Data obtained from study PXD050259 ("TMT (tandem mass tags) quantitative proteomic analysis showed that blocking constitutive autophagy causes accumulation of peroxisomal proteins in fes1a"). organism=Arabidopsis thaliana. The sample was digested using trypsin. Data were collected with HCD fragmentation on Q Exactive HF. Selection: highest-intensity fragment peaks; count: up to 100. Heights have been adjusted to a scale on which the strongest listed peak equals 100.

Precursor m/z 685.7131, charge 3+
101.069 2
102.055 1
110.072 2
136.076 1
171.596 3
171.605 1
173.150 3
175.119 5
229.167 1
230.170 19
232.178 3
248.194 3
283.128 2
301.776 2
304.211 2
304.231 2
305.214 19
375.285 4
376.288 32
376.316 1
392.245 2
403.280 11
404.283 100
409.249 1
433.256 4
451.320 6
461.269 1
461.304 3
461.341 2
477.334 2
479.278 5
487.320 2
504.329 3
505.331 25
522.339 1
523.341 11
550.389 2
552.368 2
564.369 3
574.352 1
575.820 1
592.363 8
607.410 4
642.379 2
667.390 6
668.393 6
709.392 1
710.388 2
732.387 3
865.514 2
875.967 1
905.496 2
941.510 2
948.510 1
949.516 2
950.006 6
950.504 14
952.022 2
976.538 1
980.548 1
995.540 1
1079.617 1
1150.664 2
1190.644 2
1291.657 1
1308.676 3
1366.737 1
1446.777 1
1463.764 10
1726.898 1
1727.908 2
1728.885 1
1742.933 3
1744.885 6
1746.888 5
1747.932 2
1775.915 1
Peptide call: (tmtpro)-SSLPSEAVDEK(tmtpro)ER
Assignment confidence: 90%
Modified residues: a TMTpro tag on the N-terminus and a TMTpro tag on K11; Formula: C75[13C]14H149N19[15N]4O31; Precursor mass error: +1.6 ppm; Bond coverage: 9 of 12; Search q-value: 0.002; Peptide ends: one end was not made by the enzyme; Stretches of unproven order: S5-E6, E10-E12
Fragment matches: 175.12 y1, 865.51 y4, 433.26 y4²⁺, 980.55 y5, 1079.62 y6, 575.82 y7²⁺, 1366.74 y9, 1463.76 y10, 732.39 y10²⁺, 392.25 b1, 479.28 b2, 592.36 b3, 905.50 b6, 976.54 b7, 1190.64 b9, 461.27 b2-H2O, 574.35 b3-H2O, 564.37 a3, 102.06 immonium E, 305.21 whole tag